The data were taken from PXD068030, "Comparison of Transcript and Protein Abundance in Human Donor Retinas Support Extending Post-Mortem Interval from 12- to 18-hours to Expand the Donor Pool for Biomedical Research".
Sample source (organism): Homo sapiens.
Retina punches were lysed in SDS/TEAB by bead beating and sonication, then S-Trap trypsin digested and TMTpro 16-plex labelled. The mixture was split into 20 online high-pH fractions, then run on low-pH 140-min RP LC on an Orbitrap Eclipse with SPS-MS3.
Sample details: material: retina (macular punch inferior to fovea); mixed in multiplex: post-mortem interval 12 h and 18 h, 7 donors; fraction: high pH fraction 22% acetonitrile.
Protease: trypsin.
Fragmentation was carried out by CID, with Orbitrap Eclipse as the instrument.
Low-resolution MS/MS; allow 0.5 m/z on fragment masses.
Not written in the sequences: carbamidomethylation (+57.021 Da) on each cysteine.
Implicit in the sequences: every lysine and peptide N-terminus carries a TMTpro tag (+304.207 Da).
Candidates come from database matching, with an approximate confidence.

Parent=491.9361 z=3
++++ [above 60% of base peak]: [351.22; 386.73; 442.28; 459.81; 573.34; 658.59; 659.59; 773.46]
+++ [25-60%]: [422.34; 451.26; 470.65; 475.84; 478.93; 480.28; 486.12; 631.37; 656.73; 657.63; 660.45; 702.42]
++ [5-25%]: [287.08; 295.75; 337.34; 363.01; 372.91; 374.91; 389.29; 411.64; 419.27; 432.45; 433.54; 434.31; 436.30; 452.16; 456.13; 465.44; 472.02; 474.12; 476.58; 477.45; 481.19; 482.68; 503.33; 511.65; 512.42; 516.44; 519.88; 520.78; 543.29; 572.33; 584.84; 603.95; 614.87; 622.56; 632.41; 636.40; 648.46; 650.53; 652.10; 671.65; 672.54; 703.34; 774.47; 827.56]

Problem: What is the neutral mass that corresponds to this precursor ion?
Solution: It comes to 1472.786 Da, via (m/z − 1.00728) × 3.

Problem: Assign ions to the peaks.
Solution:
389.29	y3
503.33	y4
631.37	y5
702.42	y6
773.46	y7
451.26	y8 2+
519.88	y9 2+
436.30	b1
573.34	b2
351.22	b3 2+
422.34	b5 2+
543.29	b7 2+
650.53	b9 2+
632.41	y5 iso1
703.34	y6 iso1
774.47	y7 iso1

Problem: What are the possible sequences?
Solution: MHQAAQNTIR
P(correct): 0.99